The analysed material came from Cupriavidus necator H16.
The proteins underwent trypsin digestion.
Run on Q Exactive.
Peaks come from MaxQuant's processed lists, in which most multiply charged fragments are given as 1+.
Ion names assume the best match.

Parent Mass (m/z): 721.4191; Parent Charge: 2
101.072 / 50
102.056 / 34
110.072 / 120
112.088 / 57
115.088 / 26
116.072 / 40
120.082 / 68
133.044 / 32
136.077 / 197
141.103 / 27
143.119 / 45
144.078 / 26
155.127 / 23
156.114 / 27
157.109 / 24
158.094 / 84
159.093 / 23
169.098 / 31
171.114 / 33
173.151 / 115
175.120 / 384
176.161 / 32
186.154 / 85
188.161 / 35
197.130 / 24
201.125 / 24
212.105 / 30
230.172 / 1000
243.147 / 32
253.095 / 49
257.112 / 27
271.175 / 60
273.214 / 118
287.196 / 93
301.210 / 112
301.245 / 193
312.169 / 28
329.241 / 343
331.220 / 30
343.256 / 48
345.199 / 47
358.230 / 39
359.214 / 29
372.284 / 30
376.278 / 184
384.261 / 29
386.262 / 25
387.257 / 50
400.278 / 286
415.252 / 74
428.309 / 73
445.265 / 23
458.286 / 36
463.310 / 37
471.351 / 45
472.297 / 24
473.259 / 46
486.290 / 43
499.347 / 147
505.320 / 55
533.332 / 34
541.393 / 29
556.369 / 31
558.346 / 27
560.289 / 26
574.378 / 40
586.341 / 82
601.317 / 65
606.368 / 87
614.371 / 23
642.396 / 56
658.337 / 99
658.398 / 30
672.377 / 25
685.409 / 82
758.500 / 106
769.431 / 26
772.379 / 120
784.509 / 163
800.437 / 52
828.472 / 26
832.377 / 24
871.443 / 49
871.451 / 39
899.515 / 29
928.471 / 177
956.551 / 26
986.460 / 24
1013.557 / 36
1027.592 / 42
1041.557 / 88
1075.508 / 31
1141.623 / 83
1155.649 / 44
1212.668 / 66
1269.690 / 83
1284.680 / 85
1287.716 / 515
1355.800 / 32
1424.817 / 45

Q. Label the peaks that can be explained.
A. 175.120 [y1], 784.509 [y7], 956.551 [y9], 1027.592 [y10], 1155.649 [y11], 287.196 [b1], 415.252 [b2], 486.290 [b3], 658.337 [b5], 772.379 [b6], 871.443 [b7], 928.471 [b8], 1041.557 [b9], 157.109 [y1-H2O], 158.094 [y1-NH3], 271.175 [y2-NH3], 384.261 [y3-NH3], 387.257 [a2], 458.286 [a3], 1013.557 [a9], 101.072 [Imm-Q], 112.088 [Imm-R-NH3], 230.172 [intact tag]

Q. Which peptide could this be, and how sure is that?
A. [+229.1629]-GQAGDNVGLLLR
Confidence: 99%

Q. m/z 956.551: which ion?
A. The peak at m/z 956.551 is y9: the last 9 residues (GDNVGLLLR), charge 1+.

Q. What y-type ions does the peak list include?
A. y1, y7, y9, y10 and y11.

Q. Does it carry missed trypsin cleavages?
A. No.